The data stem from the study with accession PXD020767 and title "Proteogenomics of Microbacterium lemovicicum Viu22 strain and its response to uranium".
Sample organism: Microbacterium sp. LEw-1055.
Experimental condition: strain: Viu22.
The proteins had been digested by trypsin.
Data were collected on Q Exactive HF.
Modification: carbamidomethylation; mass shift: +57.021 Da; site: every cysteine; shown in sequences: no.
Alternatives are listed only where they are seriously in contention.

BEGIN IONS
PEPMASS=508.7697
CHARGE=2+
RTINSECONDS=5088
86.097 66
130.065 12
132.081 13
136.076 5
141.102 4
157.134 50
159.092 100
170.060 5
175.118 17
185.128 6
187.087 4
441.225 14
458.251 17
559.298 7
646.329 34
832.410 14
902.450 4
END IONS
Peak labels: 175.118 y1, 458.251 y3, 646.329 y5, 832.410 y6, 185.128 b2, 441.225 y3-NH3, 157.134 a2, 86.097 Imm-L/I, 159.092 Imm-W
Candidate: ALWSTPWR, 0.99
Calculated monoisotopic mass: 1015.5240 Da; Mass error: +0.9 ppm; Bond coverage: 4 of 7; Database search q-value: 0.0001; Observed mass: 1015.525 Da; Residues whose order the peaks leave open: A1-L2, S4-T5, P6-W7